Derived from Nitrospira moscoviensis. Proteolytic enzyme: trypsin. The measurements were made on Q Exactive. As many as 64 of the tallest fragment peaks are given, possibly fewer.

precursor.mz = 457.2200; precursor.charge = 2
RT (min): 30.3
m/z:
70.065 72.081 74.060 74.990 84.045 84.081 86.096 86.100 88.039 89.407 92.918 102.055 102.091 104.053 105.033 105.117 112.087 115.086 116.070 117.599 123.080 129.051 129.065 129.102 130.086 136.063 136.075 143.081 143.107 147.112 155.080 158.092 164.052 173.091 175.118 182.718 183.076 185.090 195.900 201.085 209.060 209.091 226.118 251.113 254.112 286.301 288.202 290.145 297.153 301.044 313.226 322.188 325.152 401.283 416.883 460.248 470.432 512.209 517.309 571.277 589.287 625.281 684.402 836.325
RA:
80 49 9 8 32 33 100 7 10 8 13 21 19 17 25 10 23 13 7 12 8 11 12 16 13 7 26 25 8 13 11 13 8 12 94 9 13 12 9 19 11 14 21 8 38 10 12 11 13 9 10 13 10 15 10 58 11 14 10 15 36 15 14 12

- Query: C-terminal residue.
  Residue: arginine (R).

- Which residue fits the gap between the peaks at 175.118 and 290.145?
  The spacing comes out at 115.027. That corresponds to aspartate (D), residue mass 115.027.

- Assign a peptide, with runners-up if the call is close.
  #1 (-17.03)-QAAAEGLDR (confident)

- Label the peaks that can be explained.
  175.118 [y1 +R], 290.145 [y2 +D], 460.248 [y4 +GL], 589.287 [y5 +E], 183.076 [b2 +(-17.03)-QA], 254.112 [b3 +A], 325.152 [b4 +A], 158.092 [y1-NH3], 571.277 [y5-H2O], 84.045 [a1], 155.080 [a2], 226.118 [a3], 297.153 [a4], 86.096 [immonium L/I], 88.039 [immonium D], 102.055 [immonium E], 112.087 [immonium R-NH3]